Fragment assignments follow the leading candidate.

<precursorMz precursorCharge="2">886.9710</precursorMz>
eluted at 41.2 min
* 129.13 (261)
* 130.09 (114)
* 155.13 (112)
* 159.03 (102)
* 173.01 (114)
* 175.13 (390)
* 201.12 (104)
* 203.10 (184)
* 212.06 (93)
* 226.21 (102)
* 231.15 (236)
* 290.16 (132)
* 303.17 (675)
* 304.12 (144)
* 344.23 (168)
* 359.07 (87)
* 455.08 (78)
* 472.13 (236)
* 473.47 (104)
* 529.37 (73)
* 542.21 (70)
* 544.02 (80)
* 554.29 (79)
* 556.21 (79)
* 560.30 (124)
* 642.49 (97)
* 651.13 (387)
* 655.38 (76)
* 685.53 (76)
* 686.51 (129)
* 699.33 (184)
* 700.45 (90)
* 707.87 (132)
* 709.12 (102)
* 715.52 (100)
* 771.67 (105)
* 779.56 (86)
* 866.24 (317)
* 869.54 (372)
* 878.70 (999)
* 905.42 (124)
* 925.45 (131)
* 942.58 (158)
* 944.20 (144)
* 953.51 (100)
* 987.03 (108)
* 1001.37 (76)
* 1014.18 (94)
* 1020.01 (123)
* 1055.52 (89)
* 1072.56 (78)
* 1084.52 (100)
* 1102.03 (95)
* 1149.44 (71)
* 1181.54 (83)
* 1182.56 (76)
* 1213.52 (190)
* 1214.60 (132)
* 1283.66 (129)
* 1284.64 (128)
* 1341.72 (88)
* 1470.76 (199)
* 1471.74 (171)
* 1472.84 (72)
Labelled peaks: 175.13 y1+, 203.10 a2+, 231.15 b2+, 303.17 y2+, 344.23 b3+, 542.21 y4-H2O+, 556.21 b5-H2O+, 560.30 y4+, 651.13 y10++, 699.33 y5-NH3+, 700.45 y5-NH3+ isotope, 715.52 y11++, 942.58 y7+, 1213.52 b10+, 1214.60 b10+ isotope, 1283.66 y10-NH3+, 1284.64 y10-NH3+ isotope, 1341.72 b11+, 1470.76 b12+, 1471.74 b12+ isotope
Possible sequences:
1) VMLETQELLRQEQR: confident
PTMs: none; Mass error: +1.3 ppm; Intensity explained: 39%; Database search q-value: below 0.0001

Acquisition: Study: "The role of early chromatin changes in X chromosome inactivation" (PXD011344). The biological source of the sample is Mus musculus. Digestion: trypsin. MS instrument: Orbitrap Fusion | fragmentation: HCD. Low-resolution MS/MS; allow 0.5 m/z on fragment masses.